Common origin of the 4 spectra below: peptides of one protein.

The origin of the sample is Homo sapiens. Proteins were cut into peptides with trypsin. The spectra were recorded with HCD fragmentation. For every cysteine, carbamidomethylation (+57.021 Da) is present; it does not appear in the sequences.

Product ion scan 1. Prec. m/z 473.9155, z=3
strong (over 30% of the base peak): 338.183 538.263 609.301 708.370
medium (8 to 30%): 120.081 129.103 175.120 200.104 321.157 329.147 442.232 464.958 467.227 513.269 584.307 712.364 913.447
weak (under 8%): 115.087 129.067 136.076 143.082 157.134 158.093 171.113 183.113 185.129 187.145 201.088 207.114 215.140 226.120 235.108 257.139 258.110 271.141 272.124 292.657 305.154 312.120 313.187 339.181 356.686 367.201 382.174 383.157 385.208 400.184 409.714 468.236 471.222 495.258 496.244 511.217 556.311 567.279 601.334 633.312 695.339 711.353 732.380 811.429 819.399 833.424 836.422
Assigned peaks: {"175.120": "y1", "338.183": "y2", "467.227": "y3", "538.263": "y4", "609.301": "y5", "305.154": "y5^2+", "708.370": "y6", "836.422": "y7", "185.129": "b2", "313.187": "b3", "442.232": "b4", "513.269": "b5", "584.307": "b6", "712.364": "b7", "811.429": "b8", "158.093": "y1-NH3", "321.157": "y2-NH3", "819.399": "y7-NH3", "409.714": "y7-H2O^2+", "495.258": "b5-H2O", "496.244": "b5-NH3", "567.279": "b6-NH3", "695.339": "b7-NH3", "157.134": "a2", "556.311": "a6", "468.236": "p-NH3^3+", "115.087": "int AA-CO", "143.082": "int AA", "171.113": "int VA", "200.104": "int AQ", "201.088": "int EA", "258.110": "int QE", "271.141": "int AAQ", "272.124": "int EAA", "329.147": "int AQE", "400.184": "int AQEA", "136.076": "imm Y"}
Sequence: LAQEAAQVAAEYR (prob. 99%)

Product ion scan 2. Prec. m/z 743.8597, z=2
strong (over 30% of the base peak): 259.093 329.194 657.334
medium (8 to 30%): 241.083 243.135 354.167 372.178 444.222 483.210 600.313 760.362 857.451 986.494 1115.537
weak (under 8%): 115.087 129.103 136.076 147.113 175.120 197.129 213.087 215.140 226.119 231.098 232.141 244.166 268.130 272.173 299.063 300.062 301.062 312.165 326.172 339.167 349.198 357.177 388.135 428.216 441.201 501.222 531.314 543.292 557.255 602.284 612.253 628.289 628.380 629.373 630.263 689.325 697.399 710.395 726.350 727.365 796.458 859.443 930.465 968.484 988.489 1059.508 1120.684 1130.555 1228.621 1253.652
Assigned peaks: {"175.120": "y1", "232.141": "y2", "329.194": "y3", "444.222": "y4", "543.292": "y5", "600.313": "y6", "657.334": "y7", "857.451": "y9", "986.494": "y10", "1115.537": "y11", "1228.621": "y12", "259.093": "b2", "372.178": "b3", "501.222": "b4", "630.263": "b5", "312.165": "y3-NH3", "726.350": "y8-H2O", "968.484": "y10-H2O", "241.083": "b2-H2O", "354.167": "b3-H2O", "483.210": "b4-H2O", "612.253": "b5-H2O", "231.098": "a2", "213.087": "int DP", "215.140": "int EL-CO", "243.135": "int EL"}
Sequence: EELEELSGGVDPGR (prob. 99%)

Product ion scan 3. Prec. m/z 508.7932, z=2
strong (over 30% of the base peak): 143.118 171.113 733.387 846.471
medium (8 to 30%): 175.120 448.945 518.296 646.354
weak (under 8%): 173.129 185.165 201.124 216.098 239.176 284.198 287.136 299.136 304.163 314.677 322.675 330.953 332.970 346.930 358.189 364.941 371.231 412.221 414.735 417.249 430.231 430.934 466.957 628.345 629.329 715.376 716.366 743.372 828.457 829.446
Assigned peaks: {"175.120": "y1", "304.163": "y2", "417.249": "y3", "518.296": "y4", "646.354": "y5", "733.387": "y6", "846.471": "y7", "171.113": "b2", "284.198": "b3", "371.231": "b4", "287.136": "y2-NH3", "628.345": "y5-H2O", "629.329": "y5-NH3", "314.677": "y5-H2O^2+", "715.376": "y6-H2O", "716.366": "y6-NH3", "358.189": "y6-H2O^2+", "828.457": "y7-H2O", "829.446": "y7-NH3", "414.735": "y7-H2O^2+", "143.118": "a2", "173.129": "int IS-CO", "201.124": "int IS", "216.098": "int SQ", "430.231": "int ISQT"}
Sequence: AVISQTLQ(+0.98)R (prob. 99%)

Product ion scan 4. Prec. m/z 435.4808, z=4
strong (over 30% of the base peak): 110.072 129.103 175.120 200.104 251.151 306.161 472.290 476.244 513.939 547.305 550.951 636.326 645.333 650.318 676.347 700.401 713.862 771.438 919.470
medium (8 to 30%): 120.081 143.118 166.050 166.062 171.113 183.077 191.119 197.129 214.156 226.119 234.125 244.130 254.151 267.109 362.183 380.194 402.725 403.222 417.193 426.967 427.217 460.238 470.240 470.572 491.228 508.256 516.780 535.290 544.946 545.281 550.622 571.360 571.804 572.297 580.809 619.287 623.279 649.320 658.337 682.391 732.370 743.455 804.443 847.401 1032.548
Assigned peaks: {"175.120": "y1", "306.161": "y2", "547.305": "y4", "676.347": "y5", "804.443": "y6", "402.725": "y6^2+", "919.470": "y7", "460.238": "y7^2+", "1032.548": "y8", "516.780": "y8^2+", "580.809": "y9^2+", "645.333": "y10^2+", "713.862": "y11^2+", "476.244": "y11^3+", "513.939": "y12^3+", "200.104": "b2", "417.193": "y3-NH3", "658.337": "y5-H2O", "571.804": "y9-H2O^2+", "572.297": "y9-NH3^2+", "636.326": "y10-H2O^2+", "183.077": "b2-NH3", "244.130": "int DK", "251.151": "int IH", "267.109": "int HQ(+0.98)", "380.194": "int IHQ(+0.98)", "508.256": "int QIHQ(+0.98)", "110.072": "imm H"}
Sequence: AQIHQ(+0.98)QIDKELQMR (prob. 90%); else AQIHQQ(+0.98)IDKELQMR (prob. 5%)
The peaks do not settle the modification site.

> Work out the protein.
Rhophilin-1 (RHPN1, Q8TCX5).

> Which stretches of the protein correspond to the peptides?
AQIHQQIDKELQMR (38-51), EELEELSGGVDPGR (86-99), LAQEAAQVAAEYR (309-321), AVISQTLQR (438-446).

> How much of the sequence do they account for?
50 out of 670 residues (7%).